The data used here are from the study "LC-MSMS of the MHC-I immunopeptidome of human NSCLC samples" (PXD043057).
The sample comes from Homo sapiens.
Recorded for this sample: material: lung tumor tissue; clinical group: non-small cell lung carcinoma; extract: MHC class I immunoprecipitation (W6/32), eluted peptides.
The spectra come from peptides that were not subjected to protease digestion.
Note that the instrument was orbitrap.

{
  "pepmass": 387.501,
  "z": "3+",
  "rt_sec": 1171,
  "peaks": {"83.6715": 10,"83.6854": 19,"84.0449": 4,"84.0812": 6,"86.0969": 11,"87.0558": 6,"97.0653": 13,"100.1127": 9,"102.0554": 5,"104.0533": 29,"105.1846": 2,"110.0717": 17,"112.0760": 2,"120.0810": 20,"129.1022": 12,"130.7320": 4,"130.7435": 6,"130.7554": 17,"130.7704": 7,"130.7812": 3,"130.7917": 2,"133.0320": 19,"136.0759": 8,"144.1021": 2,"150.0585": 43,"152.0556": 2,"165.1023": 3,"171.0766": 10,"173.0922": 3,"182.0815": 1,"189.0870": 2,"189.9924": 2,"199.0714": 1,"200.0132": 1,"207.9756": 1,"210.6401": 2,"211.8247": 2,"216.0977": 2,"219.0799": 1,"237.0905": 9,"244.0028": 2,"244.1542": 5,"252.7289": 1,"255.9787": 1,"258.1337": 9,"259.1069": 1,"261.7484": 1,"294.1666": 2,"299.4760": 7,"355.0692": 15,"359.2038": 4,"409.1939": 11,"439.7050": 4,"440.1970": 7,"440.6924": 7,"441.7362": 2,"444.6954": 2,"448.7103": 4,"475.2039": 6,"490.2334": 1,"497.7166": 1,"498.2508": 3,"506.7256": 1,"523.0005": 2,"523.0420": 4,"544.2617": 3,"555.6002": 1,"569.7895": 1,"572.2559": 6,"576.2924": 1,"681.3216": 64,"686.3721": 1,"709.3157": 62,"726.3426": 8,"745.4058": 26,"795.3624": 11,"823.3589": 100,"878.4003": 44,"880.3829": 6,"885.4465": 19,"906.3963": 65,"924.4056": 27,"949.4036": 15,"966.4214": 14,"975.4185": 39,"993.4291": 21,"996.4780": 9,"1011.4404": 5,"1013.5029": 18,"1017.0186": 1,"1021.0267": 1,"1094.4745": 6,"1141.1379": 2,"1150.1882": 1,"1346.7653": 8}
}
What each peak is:
87.06	Imm-N
104.05	Imm-M
110.07	Imm-H
136.08	Imm-Y
150.06	y1
171.08	TS-H2O internal
189.09	TS internal
216.10	NT internal
219.08	y2-H2O
237.09	y2
294.17	b2
409.19	b3
544.26	a4
572.26	b4
681.32	a5
709.32	b5
795.36	a6
823.36	b6
906.40	b7-H2O
924.41	b7
993.43	b8-H2O
1011.44	b8
Top hit: HRDYHNTSM [confident]
Modifications: none | Chemical formula: C47H69N17O16S | Monoisotopic mass: 1159.4829 Da | Intensity explained: 50% | Backbone bonds with an ion: 7 of 8 | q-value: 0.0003 | Protein: Ankyrin repeat domain-containing protein 13A (ANKRD13A, Q8IZ07) | Residues: 96-104 | Taxon: Homo sapiens